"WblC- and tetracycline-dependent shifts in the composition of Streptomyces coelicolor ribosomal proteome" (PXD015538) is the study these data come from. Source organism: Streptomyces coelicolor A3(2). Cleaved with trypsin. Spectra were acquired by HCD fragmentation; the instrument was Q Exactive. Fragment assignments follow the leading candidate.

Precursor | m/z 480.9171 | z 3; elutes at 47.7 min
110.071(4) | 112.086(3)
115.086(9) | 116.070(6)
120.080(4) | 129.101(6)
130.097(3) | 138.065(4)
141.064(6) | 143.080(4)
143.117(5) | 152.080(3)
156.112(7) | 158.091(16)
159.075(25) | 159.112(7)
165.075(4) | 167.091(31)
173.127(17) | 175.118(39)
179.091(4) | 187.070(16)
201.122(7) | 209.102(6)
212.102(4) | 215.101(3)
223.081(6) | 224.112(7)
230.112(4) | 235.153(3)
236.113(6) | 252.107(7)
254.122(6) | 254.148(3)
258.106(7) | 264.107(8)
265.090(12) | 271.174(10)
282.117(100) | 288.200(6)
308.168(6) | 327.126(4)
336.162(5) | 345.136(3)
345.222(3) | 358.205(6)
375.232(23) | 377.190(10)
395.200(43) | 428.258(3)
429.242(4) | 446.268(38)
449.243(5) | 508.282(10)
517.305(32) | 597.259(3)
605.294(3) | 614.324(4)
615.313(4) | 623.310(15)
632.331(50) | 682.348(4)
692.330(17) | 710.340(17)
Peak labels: 175.118 = y1 | 288.200 = y2 | 375.232 = y3 | 446.268 = y4 | 517.305 = y5 | 632.331 = y6 | 282.117 = b2 | 395.200 = b3 | 508.282 = b4 | 623.310 = b5 | 710.340 = b6 | 158.091 = y1-NH3 | 271.174 = y2-NH3 | 358.205 = y3-NH3 | 428.258 = y4-H2O | 429.242 = y4-NH3 | 614.324 = y6-H2O | 264.107 = b2-H2O | 377.190 = b3-H2O | 605.294 = b5-H2O | 692.330 = b6-H2O | 254.122 = a2 | 682.348 = a6 | 115.086 = AA-CO internal | 141.064 = AS-H2O internal | 143.080 = AA internal | 159.075 = AS internal | 173.127 = SL-CO internal | 187.070 = DA internal | 201.122 = SL internal | 212.102 = AAS-H2O internal | 215.101 = VD internal | 230.112 = AAS internal | 258.106 = DAA internal | 345.136 = DAAS internal | 110.071 = Imm-H | 112.086 = Imm-R-NH3
ID: (cam)-SHLLDSVDAASLR
Est. probability: 60%
Also possible: SH(cam)LLDSVDAASLR (prob. 15%)
Precursor neutral mass: 1439.729 Da